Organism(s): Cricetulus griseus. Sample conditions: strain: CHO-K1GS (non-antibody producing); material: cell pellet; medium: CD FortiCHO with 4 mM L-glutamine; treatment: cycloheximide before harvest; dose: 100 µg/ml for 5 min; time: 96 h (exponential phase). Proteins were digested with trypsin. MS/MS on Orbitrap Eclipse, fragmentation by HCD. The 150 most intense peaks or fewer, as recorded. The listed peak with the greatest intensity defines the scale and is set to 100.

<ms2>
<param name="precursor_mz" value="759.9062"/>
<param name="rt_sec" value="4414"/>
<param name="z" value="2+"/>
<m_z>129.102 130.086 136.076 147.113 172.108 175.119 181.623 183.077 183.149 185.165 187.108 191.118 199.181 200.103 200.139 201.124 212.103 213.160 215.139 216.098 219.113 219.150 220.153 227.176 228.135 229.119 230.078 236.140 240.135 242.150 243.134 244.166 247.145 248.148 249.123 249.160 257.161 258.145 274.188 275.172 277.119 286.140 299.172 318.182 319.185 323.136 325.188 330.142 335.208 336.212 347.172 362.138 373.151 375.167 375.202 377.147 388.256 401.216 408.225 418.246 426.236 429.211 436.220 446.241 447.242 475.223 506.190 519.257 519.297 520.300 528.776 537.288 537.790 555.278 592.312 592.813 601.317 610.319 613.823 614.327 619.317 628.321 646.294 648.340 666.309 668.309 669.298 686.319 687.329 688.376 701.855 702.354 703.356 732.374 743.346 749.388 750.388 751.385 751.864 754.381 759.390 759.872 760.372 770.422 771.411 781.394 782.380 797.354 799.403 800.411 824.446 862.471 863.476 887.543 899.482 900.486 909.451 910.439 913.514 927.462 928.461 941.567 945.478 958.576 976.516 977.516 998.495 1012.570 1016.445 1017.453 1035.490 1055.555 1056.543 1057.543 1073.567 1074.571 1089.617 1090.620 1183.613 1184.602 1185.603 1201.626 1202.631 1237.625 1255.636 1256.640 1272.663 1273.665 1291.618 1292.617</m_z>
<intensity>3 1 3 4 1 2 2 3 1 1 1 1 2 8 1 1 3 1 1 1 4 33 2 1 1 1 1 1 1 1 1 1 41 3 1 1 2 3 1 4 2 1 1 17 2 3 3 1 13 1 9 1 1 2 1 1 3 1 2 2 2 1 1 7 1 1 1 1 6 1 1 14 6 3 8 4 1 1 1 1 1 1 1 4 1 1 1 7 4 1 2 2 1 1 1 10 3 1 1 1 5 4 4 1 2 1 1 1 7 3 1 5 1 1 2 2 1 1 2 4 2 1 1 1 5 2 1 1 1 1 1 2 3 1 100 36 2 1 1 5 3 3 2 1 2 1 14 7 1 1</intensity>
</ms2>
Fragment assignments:
| m/z | ion |
|---|---|
| 129.10 | y1-H2O |
| 130.09 | y1-NH3 |
| 147.11 | y1 |
| 172.11 | internal AQ-CO |
| 191.12 | internal FA-CO |
| 200.10 | internal AQ |
| 200.14 | internal NL-CO |
| 212.10 | internal PN |
| 215.14 | internal LT |
| 219.11 | internal FA |
| 219.15 | a2 |
| 220.15 | a2 isotope |
| 228.14 | internal NL |
| 242.15 | internal IQ |
| 247.15 | b2 |
| 248.15 | b2 isotope |
| 257.16 | y2-H2O |
| 258.15 | y2-NH3 |
| 275.17 | y2 |
| 318.18 | b3 |
| 319.19 | b3 isotope |
| 325.19 | internal PNL |
| 347.17 | internal FAQ |
| 362.14 | internal TEM |
| 375.20 | y6++ |
| 388.26 | y3 |
| 418.25 | a4 |
| 426.24 | internal PNLT |
| 429.21 | b4-NH3 |
| 446.24 | b4 |
| 447.24 | b4 isotope |
| 475.22 | internal LTEM |
| 519.30 | y4 |
| 520.30 | y4 isotope |
| 528.78 | y9-NH3++ |
| 537.29 | y9++ |
| 537.79 | y9++ isotope |
| 555.28 | internal PNLTE |
| 592.31 | y10-H2O++ |
| 592.81 | y10-H2O++ isotope |
| 601.32 | y10++ |
| 628.32 | y11-NH3++ |
| 648.34 | y5 |
| 686.32 | internal PNLTEM |
| 701.86 | y12-NH3++ |
| 702.35 | y12-NH3++ isotope |
| 749.39 | y6 |
| 750.39 | y6 isotope |
| 751.39 | y6 2nd isotope |
| 770.42 | b7 |
| 862.47 | y7 |
| 863.48 | y7 isotope |
| 976.52 | y8 |
| 977.52 | y8 isotope |
| 1055.56 | y9-H2O |
| 1056.54 | y9-NH3 |
| 1057.54 | y9-NH3 isotope |
| 1073.57 | y9 |
| 1074.57 | y9 isotope |
| 1183.61 | y10-H2O |
| 1184.60 | y10-NH3 |
| 1185.60 | y10-NH3 isotope |
| 1201.63 | y10 |
| 1202.63 | y10 isotope |
| 1255.64 | y11-NH3 |
| 1256.64 | y11-NH3 isotope |
| 1272.66 | y11 |
| 1273.67 | y11 isotope |
Putative IDs: {"VFAQPNLTEMIQK": "secure, 99%"}
Modified residues: none | Chemical formula: C68H111N17O20S | Theoretical neutral mass: 1517.7912 Da | Mass error: +4.4 ppm | Intensity explained: 76% | Cleavages seen: 11 of 12 | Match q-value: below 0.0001 | Precursor neutral mass: 1517.798 Da
Probable co-eluting peptide: NDFEIVLPENAEK [z=2] - b2 230.08, b3 377.15, b4 506.19, y6 687.33, y7 800.41, y8 899.48, y9 1012.57